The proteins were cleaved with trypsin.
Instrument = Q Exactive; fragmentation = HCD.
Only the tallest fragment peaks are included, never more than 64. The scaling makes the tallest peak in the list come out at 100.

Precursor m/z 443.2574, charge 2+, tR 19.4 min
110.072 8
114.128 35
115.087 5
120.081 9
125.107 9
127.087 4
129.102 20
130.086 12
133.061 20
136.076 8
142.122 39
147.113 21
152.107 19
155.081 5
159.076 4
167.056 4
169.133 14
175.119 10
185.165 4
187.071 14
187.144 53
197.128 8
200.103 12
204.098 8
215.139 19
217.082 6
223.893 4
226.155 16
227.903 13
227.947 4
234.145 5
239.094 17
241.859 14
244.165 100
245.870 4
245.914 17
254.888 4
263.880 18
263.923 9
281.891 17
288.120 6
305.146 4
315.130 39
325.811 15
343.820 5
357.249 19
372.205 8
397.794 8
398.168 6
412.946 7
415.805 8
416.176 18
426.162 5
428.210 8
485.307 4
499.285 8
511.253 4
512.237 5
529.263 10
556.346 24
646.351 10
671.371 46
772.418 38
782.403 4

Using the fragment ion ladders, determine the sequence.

With a charge of 2+, the precursor at m/z 443.2574 amounts to 884.500 Da as a neutral molecule.

The y ions, taken from the C-terminus, build up from water plus a proton (19.018):
y1 147.113: +128.095 = K
y2 244.165: +97.052 = P
y3 357.249: +113.084 = L/I
y4 485.307: +128.058 = Q
y5 556.346: +71.039 = A
y6 671.371: +115.025 = D
y7 772.418: +101.047 = T
What is left from the last y ion to MH+: 113.09 = L/I

Reading the b ions from the N-terminus, with a proton (1.007) as the start:
b2 215.139: +214.132 = a gap that could be L/I + T
b? 529.263: +314.124 = a gap that could be Q + W
Spacing between the final b ion and MH+ minus water: 338.23 = a gap of unknown composition

The matched sequence, LTDAQLPK, has a theoretical mass of 884.497 Da. Note that the steps do not separate L from I.

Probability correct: 0.99
Peak assignments: 147.113 = y1 | 244.165 = y2 | 357.249 = y3 | 485.307 = y4 | 556.346 = y5 | 671.371 = y6 | 772.418 = y7 | 215.139 = b2 | 529.263 = b5 | 129.102 = y1-H2O | 130.086 = y1-NH3 | 226.155 = y2-H2O | 197.128 = b2-H2O | 511.253 = b5-H2O | 512.237 = b5-NH3 | 187.144 = a2 | 288.120 = internal-TDA | 315.130 = internal-DAQ | 416.176 = internal-TDAQ